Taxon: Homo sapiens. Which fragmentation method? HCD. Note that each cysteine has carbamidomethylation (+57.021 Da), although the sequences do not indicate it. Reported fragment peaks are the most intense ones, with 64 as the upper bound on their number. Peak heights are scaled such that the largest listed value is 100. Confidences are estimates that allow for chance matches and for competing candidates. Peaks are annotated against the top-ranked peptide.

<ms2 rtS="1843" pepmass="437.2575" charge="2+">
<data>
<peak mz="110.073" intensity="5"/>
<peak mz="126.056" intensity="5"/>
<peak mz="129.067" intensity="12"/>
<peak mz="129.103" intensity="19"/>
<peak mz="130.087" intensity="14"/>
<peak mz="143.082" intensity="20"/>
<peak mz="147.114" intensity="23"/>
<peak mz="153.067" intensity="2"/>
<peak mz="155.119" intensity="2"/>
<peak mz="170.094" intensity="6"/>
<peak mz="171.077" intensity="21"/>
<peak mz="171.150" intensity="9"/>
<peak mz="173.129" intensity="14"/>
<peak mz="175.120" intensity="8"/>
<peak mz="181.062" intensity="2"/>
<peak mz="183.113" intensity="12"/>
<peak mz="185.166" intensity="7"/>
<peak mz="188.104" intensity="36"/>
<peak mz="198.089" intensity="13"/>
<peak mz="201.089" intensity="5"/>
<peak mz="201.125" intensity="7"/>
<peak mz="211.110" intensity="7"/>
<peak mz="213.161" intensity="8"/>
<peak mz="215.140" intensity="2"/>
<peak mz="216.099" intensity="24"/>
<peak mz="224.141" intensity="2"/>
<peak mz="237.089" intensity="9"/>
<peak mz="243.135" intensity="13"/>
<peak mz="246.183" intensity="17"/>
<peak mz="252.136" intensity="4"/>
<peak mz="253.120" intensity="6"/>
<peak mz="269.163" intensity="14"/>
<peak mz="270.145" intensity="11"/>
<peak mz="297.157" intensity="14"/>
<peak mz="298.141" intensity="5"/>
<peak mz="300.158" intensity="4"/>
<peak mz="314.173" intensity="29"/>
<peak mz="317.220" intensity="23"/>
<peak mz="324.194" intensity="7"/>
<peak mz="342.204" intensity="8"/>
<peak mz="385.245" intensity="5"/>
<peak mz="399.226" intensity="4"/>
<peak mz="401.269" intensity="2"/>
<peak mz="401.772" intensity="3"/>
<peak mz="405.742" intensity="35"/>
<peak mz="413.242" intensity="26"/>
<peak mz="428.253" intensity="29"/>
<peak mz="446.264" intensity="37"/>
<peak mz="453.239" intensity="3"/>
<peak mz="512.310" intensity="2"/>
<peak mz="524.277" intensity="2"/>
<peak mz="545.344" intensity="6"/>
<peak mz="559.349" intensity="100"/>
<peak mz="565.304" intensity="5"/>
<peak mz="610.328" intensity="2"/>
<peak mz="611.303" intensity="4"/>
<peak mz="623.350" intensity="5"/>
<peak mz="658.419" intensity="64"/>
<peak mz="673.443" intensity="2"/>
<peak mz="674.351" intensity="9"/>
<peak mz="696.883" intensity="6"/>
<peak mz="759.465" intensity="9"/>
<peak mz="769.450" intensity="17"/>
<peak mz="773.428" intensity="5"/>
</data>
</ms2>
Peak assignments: 147.114: y1+ | 246.183: y2+ | 317.220: y3+ | 446.264: y4+ | 559.349: y5+ | 658.419: y6+ | 759.465: y7+ | 216.099: b2+ | 428.253: b4+ | 129.103: y1-H2O+ | 130.087: y1-NH3+ | 198.089: b2-H2O+ | 297.157: b3-H2O+ | 298.141: b3-NH3+ | 610.328: b6-H2O+ | 611.303: b6-NH3+ | 188.104: a2+ | 173.129: internal TV-CO | 183.113: internal TV-H2O | 185.166: internal VI-CO | 201.089: internal EA | 201.125: internal TV | 213.161: internal VI | 215.140: internal IE-CO | 243.135: internal IE | 300.158: internal EAV | 314.173: internal IEA | 324.194: internal VIE-H2O | 342.204: internal VIE | 413.242: internal VIEA
Proposed sequence: NTVIEAVK, confident
PTMs: none
Theoretical neutral mass: 872.4967 Da
Mass error: +4.2 ppm
Intensity explained: 69%
Bonds covered: 7 of 7
Source protein: Uracil phosphoribosyltransferase homolog (UPRT, Q96BW1)
Organism: Homo sapiens
Observed mass: 872.500 Da
Order not shown by the fragments: none